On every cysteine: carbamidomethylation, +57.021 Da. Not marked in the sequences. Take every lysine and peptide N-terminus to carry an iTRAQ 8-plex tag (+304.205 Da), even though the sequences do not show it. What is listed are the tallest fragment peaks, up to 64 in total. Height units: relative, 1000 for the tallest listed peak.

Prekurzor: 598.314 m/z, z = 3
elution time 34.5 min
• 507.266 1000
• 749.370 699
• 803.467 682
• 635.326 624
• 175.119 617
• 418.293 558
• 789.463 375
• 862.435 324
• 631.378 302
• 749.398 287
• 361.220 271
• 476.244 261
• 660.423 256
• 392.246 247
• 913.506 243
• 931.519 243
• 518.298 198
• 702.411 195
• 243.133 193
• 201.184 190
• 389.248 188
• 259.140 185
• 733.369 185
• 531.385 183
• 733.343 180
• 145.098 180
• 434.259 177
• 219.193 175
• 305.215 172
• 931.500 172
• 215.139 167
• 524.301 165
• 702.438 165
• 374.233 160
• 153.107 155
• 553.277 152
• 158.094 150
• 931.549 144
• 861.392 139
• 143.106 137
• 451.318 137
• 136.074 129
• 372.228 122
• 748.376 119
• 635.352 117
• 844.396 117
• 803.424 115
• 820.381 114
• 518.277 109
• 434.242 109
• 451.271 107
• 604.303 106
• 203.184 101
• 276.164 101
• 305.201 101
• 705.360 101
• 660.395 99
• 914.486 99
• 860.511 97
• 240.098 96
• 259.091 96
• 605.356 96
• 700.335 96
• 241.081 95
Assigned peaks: 175.12 y1; 276.16 y2; 389.25 y3; 518.30 y4; 631.38 y5; 702.41 y6; 803.47 y7; 931.52 y8; 392.25 b1; 507.27 b2; 635.33 b3; 749.37 b4; 158.09 y1-NH3; 259.14 y2-NH3; 372.23 y3-NH3; 913.51 y8-H2O; 914.49 y8-NH3; 635.35 y11-NH3++; 215.14 int LT; 243.13 int LE
Suggested sequence: SDQNLQTALELTR (0.90)
PTMs: only the fixed ones
Monoisotopic mass: 1791.9633 Da
Cleavages seen: 12 of 12
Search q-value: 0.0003
Protein match: Importin N-terminal domain-containing protein (IPO7, A0ABI7Y290)
Measured neutral mass: 1791.920 Da
Stretches of unproven order: none
Likely co-fragmented peptide: LLEEAAQEQEATR, 3+, precursor 597.98. Ions: 476.24 y4; 604.30 y5; 660.42 b3; 733.34 y6; 789.46 b4

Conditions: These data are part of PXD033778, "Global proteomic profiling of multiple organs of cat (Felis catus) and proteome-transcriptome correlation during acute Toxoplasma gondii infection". The sample was sourced from Felis catus. Experimental condition: time: 7 days post-infection. The proteins had been digested by trypsin. Spectra were acquired on TripleTOF 5600.